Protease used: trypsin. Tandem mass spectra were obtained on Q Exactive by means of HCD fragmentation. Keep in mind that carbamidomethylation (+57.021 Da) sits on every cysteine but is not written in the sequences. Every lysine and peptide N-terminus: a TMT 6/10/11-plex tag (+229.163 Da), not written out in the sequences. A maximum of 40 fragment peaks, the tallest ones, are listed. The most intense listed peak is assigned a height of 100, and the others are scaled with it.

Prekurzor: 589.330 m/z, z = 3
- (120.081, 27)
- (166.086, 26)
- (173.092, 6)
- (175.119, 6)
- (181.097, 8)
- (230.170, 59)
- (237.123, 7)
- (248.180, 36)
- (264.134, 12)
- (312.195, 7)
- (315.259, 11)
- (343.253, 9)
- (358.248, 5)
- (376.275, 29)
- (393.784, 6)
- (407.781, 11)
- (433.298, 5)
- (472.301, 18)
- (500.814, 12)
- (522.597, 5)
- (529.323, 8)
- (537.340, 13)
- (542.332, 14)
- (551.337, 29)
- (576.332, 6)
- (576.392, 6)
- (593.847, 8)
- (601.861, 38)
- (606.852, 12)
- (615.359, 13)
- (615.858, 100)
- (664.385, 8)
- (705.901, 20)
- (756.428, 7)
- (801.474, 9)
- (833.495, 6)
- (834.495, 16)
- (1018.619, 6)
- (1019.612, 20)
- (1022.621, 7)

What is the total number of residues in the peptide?
It has 12 residues.

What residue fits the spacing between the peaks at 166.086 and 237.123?
The difference is 71.037, which corresponds to alanine (A), residue mass 71.037.

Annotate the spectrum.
[(166.09, "y(1) +F"), (237.12, "y(2) +A"), (358.25, "b(2)^2+ +QK"), (407.78, "b(3)^2+ +V"), (472.30, "b(4)^2+ +E"), (500.81, "b(5)^2+ +G"), (551.34, "b(6)^2+ +T"), (615.86, "b(7)^2+ +E"), (664.39, "b(8)^2+ +P"), (542.33, "b(6)-18^2+"), (606.85, "b(7)-18^2+"), (705.90, "b(9)-18^2+"), (756.43, "b(10)-18^2+"), (173.09, "TA internal"), (120.08, "F immonium"), (230.17, "cleaved tag")]

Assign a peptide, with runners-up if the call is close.
QKVEGTEPTTAF [very strong]